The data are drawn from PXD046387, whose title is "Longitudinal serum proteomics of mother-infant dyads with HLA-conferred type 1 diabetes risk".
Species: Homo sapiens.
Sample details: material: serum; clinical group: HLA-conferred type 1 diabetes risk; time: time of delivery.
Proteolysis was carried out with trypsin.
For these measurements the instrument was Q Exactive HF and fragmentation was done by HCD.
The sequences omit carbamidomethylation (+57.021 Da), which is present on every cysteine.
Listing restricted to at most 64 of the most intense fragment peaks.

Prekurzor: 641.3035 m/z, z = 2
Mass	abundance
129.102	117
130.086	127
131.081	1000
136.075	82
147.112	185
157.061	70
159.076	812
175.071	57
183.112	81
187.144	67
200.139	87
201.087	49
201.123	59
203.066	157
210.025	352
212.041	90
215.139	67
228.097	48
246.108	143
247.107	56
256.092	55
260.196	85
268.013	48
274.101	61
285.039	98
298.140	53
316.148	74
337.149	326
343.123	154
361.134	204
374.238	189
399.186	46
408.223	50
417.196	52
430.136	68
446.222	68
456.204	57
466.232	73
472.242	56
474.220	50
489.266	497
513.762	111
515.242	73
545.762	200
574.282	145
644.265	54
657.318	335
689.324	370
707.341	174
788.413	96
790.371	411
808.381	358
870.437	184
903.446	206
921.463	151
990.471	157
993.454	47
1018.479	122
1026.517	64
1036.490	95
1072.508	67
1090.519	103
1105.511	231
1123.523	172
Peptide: SASDLTW[Dioxidation]DNLK 90%
Calculated monoisotopic mass: 1280.5885 Da
Backbone bonds with an ion: 9 of 10
Protein match: Serotransferrin (TF, P02787)
Protein positions: 454-464
Protein's organism: Homo sapiens
Observed mass: 1280.592 Da
Order not fixed by the main ion series: S1-A2
Labelled peaks: y1 147.112; y2 260.196; y3 374.238; y4 489.266; y5 707.341; y6 808.381; y7 921.463; y8 1036.490; y9 1123.523; b2 159.076; b3 246.108; b4 361.134; b5 474.220; y1-18 129.102; y1-17 130.086; y4-17 472.242; y5-18 689.324; y6-18 790.371; y7-18 903.446; y8-18 1018.479; y9-18 1105.511; b3-18 228.097; b4-18 343.123; b5-18 456.204; a2 131.081; a5 446.222; internal-SD-28 175.071; internal-LT-28 187.144; internal-SD 203.066; internal-LT 215.139; internal-ASD-18 256.092; internal-ASD 274.101; internal-SDL-18 298.140; internal-SDL 316.148; internal-SDLT 417.196